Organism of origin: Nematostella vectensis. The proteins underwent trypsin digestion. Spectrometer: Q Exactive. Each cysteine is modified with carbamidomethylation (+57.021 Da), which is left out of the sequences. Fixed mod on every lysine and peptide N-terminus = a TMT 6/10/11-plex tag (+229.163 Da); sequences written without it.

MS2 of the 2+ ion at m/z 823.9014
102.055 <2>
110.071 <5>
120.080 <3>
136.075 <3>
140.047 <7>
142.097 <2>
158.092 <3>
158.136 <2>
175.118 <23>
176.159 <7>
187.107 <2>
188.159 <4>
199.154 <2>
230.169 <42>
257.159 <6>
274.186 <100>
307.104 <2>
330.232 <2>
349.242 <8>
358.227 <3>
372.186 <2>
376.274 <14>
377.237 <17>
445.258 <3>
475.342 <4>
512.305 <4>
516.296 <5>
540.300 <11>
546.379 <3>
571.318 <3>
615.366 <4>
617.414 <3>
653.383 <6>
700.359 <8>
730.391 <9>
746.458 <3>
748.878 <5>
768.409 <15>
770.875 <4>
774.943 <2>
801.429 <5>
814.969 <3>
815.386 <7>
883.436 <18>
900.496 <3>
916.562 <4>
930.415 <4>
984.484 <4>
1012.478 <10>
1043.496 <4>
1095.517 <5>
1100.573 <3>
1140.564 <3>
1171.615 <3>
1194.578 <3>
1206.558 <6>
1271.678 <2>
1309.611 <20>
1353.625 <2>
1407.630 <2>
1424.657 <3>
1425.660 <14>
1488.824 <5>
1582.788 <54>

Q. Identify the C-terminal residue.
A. R = arginine.

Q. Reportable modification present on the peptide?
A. Yes. Reportable: oxidation on M7.

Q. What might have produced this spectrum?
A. FYLDDEM(ox)VDVR [almost certain, 99%]

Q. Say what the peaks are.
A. 102.055: imm E | 120.080: imm F | 136.075: imm Y | 158.092: y_1-NH3 | 175.118: y_1 | 230.169: cleaved tag | 257.159: y_2-NH3 | 274.186: y_2 | 349.242: a_1 | 372.186: y_3-NH3 | 377.237: b_1 | 512.305: a_2 | 540.300: b_2 | 571.318: y_5-CH4SO | 653.383: b_3 | 700.359: y_6-CH4SO | 768.409: b_4 | 815.386: parent-NH3^2 | 883.436: b_5 | 930.415: y_8-CH4SO | 984.484: a_6 | 1012.478: b_6 | 1043.496: y_9-CH4SO | 1095.517: b_7-CH4SO | 1194.578: b_8-CH4SO | 1206.558: y_10-CH4SO | 1309.611: b_9-CH4SO